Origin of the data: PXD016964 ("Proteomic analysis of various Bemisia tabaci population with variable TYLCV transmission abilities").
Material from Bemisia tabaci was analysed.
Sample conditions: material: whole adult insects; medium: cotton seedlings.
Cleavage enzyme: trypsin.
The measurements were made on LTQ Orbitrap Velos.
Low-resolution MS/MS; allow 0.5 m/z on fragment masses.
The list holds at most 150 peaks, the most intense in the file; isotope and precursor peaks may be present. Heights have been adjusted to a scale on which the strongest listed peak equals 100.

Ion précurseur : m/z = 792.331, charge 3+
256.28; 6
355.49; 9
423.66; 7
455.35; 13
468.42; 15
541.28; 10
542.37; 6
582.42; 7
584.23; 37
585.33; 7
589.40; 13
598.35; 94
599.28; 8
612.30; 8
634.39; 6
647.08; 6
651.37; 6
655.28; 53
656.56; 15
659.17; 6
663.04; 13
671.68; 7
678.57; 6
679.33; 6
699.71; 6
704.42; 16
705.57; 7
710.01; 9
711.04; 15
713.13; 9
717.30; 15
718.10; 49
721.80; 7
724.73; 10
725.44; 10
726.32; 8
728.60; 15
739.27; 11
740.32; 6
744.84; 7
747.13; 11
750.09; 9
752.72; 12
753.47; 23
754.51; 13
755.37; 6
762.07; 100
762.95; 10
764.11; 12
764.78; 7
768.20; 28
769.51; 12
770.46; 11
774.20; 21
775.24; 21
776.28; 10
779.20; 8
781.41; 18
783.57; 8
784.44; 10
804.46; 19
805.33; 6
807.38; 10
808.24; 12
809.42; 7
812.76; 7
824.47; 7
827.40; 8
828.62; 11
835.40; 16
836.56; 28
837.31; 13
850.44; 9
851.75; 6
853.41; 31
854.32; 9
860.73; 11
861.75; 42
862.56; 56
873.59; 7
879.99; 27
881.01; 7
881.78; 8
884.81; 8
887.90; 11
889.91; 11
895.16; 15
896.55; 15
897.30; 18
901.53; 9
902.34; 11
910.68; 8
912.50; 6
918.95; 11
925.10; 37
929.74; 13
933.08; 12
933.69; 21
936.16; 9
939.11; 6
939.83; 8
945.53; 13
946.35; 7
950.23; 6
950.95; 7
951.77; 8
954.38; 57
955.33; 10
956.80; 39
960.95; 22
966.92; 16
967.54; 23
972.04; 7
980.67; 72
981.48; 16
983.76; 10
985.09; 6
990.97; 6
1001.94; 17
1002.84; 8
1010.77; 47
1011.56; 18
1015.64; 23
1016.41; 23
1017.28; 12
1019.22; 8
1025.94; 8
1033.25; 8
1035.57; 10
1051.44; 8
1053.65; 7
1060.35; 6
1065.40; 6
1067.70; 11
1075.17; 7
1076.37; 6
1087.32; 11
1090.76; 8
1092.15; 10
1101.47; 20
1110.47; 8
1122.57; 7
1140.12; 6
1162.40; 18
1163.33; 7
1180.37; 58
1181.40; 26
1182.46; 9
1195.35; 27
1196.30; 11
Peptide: ALAVLC(+45.99)SC(+45.99)PTEPSNELAEC(+45.99)MR
P(correct): 99%
Mods: methylthio (MMTS) blocking on C6, methylthio (MMTS) blocking on C8 and methylthio (MMTS) blocking on C19; Matched intensity: 35%; Bonds covered: 15 of 20; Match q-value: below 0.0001; Observed mass: 2373.971 Da
Matched peaks: b5 (468.42), y4 (584.23), y4 iso1 (585.33), y10^2 (598.35), y5 (655.28), y11^2 (663.04), b7 or y12-H2O^2 (704.42), y13^2 (762.07), y6 (768.20), b15^2 (804.46), y14^2 (836.56), b8 (853.41), b8 iso1 (854.32), y15^2 (879.99), b17^2 (896.55), y7 (897.30), b9 (950.23), y16^2 (954.38), b18^2 (960.95), y17^2 (1010.77), b19^2 (1035.57), b10 (1051.44), y18^2 (1060.35), b11 (1180.37), b11 iso1 (1181.40), y10 (1195.35), y10 iso1 (1196.30)